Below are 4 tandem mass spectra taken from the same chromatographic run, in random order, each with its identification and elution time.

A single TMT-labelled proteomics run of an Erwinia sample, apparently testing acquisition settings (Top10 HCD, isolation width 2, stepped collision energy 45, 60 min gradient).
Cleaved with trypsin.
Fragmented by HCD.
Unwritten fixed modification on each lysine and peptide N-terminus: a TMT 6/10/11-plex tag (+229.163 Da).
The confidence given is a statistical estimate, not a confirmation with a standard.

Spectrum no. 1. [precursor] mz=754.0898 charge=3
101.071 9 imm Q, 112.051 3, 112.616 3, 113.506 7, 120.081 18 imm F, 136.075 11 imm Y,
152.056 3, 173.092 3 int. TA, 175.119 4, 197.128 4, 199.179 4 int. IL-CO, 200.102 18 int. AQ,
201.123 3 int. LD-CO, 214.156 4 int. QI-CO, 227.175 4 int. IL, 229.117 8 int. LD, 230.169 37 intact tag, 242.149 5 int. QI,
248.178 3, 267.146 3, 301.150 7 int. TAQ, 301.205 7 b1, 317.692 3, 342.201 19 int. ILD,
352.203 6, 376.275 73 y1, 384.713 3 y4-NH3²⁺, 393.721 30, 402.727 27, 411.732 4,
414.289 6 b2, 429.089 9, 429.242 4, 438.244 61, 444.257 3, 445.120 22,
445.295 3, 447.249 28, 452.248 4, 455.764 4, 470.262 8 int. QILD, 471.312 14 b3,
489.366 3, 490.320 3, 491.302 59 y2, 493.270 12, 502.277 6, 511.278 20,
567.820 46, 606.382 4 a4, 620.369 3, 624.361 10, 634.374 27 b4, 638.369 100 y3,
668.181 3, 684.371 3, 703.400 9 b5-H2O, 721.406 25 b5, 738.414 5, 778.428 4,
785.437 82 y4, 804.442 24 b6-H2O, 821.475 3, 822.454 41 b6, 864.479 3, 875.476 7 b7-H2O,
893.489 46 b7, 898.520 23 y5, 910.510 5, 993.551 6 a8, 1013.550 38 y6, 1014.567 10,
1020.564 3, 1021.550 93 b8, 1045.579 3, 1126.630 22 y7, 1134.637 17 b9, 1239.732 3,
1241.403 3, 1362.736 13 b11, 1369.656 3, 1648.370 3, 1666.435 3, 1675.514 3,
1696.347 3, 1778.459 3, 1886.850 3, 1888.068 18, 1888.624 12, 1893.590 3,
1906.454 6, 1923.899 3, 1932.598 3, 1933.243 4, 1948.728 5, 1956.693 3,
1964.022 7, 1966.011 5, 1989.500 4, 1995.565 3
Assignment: ALGYSTAQILDLFFDK
Assignment confidence: probable
Lower-ranked matches: none
RT: 50.2 min

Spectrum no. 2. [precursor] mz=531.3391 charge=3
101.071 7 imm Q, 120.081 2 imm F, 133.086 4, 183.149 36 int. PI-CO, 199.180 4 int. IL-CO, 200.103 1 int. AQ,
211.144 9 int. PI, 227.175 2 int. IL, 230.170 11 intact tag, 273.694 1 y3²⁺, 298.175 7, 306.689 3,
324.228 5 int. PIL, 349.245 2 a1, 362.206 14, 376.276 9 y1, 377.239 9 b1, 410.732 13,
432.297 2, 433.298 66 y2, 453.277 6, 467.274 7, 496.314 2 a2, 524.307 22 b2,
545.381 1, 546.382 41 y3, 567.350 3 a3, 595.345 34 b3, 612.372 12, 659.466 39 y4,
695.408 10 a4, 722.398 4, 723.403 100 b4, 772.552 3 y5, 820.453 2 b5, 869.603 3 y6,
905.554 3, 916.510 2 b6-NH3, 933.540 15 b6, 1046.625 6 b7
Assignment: FFAQPILLGK
Assignment confidence: confident
Lower-ranked matches: none
RT: 42.4 min

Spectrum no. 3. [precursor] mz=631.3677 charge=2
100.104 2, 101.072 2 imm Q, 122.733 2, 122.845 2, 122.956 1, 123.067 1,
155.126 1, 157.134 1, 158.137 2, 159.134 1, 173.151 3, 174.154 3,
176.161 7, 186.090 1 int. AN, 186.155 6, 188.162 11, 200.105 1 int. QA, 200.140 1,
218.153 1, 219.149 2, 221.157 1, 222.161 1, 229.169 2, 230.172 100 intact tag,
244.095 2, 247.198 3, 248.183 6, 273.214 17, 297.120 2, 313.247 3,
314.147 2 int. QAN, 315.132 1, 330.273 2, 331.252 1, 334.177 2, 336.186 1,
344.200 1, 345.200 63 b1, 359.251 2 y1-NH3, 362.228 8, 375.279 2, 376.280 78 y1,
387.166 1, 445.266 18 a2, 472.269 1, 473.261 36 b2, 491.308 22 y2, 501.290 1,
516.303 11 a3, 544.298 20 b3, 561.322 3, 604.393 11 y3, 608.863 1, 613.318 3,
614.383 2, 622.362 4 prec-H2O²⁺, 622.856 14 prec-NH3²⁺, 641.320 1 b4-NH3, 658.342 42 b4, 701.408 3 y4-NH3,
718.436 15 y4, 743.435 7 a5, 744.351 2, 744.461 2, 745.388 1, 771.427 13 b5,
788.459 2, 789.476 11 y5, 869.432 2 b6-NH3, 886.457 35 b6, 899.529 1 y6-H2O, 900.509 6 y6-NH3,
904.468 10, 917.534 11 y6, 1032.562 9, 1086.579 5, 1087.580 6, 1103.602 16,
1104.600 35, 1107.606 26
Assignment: DQANIDK
Assignment confidence: confident
Lower-ranked matches: none
RT: 24.5 min

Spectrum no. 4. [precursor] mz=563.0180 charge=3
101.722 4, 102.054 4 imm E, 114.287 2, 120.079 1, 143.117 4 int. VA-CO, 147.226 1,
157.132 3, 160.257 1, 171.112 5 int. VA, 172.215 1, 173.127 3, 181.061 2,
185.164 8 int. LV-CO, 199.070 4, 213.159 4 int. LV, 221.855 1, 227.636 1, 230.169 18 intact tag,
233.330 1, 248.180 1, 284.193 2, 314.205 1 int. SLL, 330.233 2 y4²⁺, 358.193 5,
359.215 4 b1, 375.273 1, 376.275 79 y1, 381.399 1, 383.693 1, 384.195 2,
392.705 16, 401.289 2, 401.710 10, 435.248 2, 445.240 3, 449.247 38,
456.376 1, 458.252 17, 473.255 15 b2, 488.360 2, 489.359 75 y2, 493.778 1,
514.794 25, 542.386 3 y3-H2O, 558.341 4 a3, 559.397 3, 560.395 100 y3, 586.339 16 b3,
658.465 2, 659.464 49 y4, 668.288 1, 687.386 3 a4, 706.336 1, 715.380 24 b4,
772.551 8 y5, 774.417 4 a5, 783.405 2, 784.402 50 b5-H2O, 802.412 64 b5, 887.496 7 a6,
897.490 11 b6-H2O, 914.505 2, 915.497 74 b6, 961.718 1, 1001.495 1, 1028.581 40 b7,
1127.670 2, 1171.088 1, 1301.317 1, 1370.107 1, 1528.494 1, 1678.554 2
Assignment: ENLESLLVALK
Assignment confidence: probable
Lower-ranked matches: none
RT: 44.7 min